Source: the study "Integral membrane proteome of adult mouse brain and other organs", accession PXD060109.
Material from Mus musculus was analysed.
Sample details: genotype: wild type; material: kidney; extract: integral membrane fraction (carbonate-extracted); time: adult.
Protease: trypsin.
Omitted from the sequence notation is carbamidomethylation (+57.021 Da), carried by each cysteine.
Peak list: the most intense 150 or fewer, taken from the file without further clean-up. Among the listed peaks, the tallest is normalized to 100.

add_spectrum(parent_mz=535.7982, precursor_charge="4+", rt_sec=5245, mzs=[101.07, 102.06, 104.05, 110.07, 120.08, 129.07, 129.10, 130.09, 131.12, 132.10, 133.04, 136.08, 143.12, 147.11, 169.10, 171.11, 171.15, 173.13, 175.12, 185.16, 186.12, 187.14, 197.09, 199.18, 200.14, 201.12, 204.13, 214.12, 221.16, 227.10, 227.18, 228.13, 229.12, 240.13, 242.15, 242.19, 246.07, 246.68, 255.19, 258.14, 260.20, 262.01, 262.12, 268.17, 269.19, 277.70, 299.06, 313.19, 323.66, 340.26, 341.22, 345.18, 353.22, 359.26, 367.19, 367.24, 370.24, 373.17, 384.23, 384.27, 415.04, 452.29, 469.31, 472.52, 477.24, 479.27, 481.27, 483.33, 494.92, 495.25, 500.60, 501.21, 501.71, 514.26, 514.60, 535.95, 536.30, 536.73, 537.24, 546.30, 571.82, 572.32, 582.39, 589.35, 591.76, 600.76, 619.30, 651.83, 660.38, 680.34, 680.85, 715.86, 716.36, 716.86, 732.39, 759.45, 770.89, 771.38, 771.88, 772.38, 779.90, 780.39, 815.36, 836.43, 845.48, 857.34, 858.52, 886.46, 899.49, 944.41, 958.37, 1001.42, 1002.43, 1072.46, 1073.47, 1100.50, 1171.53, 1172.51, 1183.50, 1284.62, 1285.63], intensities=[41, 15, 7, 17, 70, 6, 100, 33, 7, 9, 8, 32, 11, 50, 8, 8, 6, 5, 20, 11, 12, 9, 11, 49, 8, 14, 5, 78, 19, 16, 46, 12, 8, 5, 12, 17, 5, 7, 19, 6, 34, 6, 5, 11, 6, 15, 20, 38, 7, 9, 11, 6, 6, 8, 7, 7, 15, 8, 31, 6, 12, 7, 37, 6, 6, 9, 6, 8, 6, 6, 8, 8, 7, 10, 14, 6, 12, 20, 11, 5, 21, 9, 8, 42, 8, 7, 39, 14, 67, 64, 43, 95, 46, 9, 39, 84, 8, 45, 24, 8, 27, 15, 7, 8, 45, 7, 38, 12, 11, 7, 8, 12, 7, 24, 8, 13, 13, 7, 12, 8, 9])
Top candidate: LKQVLQAGCSRPWQEVLK
Assignment confidence: almost certain
Other candidates: none
Molecular formula: C95H158N28O26S | Monoisotopic mass: 2139.1623 Da | Precursor error: +0.7 ppm | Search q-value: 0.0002
Explained peaks:
| m/z | ion |
|---|---|
| 101.07 | imm Q |
| 102.06 | imm E |
| 129.10 | y1-18 |
| 130.09 | y1-17 |
| 133.04 | imm C(cam) |
| 147.11 | y1 |
| 242.19 | b2 |
| 260.20 | y2 |
| 313.19 | int(LQA) |
| 341.22 | int(QVL) |
| 353.22 | b3-17 |
| 359.26 | y3 |
| 370.24 | b3 |
| 452.29 | b4-17 |
| 469.31 | b4 |
| 571.82 | y9(2+) |
| 572.32 | y9(2+) M+1 |
| 582.39 | b5 |
| 651.83 | y10(2+) |
| 680.34 | y11(2+) |
| 680.85 | y11(2+) M+1 |
| 715.86 | y12(2+) |
| 716.36 | y12(2+) M+1 |
| 716.86 | y12(2+) M+2 |
| 770.89 | y13-18(2+) |
| 771.38 | y13-17(2+) |
| 771.88 | y13-17(2+) M+1 |
| 772.38 | y13-17(2+) M+2 |
| 779.90 | y13(2+) |
| 836.43 | y14(2+) |
| 899.49 | y7 |
| 1285.63 | y10-17 |